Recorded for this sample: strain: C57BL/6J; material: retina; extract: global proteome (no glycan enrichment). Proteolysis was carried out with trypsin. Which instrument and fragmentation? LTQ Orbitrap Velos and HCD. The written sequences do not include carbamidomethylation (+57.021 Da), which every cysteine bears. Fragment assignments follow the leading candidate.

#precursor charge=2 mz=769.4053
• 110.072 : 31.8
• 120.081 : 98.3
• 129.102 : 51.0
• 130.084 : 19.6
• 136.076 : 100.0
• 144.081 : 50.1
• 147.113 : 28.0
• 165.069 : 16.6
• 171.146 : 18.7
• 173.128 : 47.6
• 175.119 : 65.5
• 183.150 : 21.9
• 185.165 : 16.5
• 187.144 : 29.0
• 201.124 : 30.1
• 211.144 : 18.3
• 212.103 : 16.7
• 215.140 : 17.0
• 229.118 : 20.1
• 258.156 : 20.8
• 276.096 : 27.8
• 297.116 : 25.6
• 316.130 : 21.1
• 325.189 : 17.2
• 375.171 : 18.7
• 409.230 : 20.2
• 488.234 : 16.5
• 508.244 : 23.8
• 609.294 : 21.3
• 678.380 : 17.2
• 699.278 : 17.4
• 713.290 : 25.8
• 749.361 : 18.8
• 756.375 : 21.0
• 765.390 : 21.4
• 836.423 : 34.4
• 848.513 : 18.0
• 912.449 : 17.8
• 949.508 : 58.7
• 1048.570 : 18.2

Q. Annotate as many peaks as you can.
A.
m/z 175.119: y1 +R
m/z 765.390: y6
m/z 836.423: y7 +A
m/z 949.508: y8 +L
m/z 1048.570: y9 +V
m/z 215.140: b2 +TL
m/z 187.144: a2
m/z 375.171: int(M[Oxidation]QV)
m/z 120.081: imm. F

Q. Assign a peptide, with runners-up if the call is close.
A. TLM[Oxidation]QVLAFLSQDR
Conf.: confident
Also possible: n/a

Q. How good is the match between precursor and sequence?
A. The expected m/z is 769.4058, making the error -0.6 ppm.

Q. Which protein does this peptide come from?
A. NIF3-like protein 1 (Nif3l1, Q9EQ80), residues 216 to 228 (other genes whose proteins hold it: 1).

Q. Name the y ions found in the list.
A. y1, y6, y7, y8 and y9.

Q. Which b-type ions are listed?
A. b2.